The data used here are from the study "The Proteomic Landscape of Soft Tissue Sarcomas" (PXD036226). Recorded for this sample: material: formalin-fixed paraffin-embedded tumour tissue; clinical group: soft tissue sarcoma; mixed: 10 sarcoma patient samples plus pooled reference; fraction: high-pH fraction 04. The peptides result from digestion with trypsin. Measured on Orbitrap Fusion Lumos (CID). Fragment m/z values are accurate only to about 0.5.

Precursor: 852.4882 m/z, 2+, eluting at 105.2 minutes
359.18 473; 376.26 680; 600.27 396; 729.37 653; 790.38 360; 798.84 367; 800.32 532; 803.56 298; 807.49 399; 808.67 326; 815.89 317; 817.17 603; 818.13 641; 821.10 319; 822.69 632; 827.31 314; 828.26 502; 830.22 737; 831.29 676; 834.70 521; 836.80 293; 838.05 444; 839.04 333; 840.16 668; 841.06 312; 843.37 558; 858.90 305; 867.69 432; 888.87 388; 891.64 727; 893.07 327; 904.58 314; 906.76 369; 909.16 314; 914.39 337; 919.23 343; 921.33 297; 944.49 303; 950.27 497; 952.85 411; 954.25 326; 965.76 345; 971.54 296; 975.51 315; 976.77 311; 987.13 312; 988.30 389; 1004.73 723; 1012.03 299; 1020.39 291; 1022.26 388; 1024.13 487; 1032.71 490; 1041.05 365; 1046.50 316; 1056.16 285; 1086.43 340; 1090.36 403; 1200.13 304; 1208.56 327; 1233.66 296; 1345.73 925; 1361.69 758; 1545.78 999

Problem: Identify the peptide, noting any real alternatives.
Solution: (+229.16)-IQEEAGFLIDALR (confident, 99%)

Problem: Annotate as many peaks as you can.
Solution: 359.18 (y(3)) | 904.58 (y(8)) | 975.51 (y(9)) | 1233.66 (y(11)) | 1361.69 (y(12)) | 600.27 (b(3)) | 729.37 (b(4)) | 800.32 (b(5)) | 1345.73 (b(10)) | 843.37 (precursor-H2O^2+)

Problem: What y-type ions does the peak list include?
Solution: y3, y8, y9, y11 and y12.

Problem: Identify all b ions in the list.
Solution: b3, b4, b5 and b10.

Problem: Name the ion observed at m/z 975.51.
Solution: The peak at m/z 975.51 is y(9): the last 9 residues (AGFLIDALR), charge 1+.

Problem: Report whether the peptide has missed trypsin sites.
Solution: Count: 0.